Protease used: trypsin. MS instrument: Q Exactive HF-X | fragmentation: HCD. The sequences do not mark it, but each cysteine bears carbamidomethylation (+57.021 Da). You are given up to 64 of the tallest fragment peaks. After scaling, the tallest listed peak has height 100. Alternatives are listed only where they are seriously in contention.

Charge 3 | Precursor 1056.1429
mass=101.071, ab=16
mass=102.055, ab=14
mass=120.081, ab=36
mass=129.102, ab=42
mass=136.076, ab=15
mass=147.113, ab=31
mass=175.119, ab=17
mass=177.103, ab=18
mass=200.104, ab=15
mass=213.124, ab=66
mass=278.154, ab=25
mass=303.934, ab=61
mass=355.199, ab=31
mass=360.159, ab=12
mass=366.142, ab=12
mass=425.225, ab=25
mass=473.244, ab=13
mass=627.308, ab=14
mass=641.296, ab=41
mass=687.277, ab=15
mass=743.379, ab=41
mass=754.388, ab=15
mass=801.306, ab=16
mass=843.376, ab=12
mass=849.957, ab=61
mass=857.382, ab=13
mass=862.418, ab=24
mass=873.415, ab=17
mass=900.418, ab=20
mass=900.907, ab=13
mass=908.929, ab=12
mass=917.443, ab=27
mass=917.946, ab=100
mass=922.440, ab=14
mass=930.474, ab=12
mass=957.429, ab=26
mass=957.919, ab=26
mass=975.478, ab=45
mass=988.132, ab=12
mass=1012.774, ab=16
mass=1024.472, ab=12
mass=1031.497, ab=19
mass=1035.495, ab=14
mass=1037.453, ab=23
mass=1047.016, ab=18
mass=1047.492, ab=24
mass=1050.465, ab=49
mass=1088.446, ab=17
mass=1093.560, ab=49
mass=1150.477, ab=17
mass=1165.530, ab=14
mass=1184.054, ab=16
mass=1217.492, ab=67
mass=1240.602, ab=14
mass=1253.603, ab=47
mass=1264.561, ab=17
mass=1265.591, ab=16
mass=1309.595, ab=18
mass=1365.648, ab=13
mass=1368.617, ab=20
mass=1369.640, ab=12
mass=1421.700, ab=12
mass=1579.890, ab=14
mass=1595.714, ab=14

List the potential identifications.
GFSEEHNTWEPEKNLDCPELISEFMK [almost certain]

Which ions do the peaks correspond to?
917.946: y(15)-H2O(2+) | 1217.492: b(10) | 1050.465: precursor-NH3(3+) | 1093.560: y(9) | 1253.603: y(10) | 975.478: y(16)(2+) | 129.102: y(1)-H2O | 641.296: y(5) | 120.081: imm. F | 355.199: internal PEK | 147.113: y(1) | 957.429: b(16)(2+) | 425.225: y(3) | 278.154: y(2) | 862.418: y(14)(2+) | 1037.453: b(17)(2+) | 1368.617: y(11) | 1031.497: y(17)-NH3(2+) | 177.103: a(2) | 1088.446: b(9) | 1150.477: b(19)(2+) | 801.306: b(7) | 754.388: y(6) | 687.277: b(6) | 102.055: imm. E | 1595.714: y(13) | 627.308: y(10)(2+) | 843.376: b(14)(2+)

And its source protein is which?
Chromobox protein homolog 5 (Cbx5, Q61686), residues 43 to 68.